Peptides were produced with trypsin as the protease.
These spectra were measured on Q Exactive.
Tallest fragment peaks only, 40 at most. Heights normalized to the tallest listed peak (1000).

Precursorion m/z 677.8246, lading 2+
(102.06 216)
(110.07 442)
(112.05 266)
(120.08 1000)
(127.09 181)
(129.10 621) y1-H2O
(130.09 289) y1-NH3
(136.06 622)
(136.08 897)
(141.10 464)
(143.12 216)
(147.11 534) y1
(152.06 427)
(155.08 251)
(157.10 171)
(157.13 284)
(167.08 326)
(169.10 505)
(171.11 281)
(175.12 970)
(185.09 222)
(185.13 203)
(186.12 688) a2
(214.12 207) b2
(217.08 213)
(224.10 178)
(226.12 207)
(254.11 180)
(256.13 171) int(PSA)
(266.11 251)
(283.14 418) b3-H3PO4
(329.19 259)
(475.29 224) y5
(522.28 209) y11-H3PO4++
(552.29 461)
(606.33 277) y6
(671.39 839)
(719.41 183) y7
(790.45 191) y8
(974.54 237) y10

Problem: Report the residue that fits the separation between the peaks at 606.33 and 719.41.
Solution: The observed gap, 113.08, agrees with the residue mass of leucine or isoleucine (L/I), 113.08.

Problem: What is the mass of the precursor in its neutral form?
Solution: The expression (m/z − 1.00728) × 2 evaluates to 1353.635 Da.

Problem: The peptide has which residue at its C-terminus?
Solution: Lysine, written K.

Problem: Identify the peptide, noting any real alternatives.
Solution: NVS(+79.97)PSALMGGTIK (99%)

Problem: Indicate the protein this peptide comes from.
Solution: Cytokinesis inhibitor byr4 (NCU01584, V5IR46), residues 96 to 108.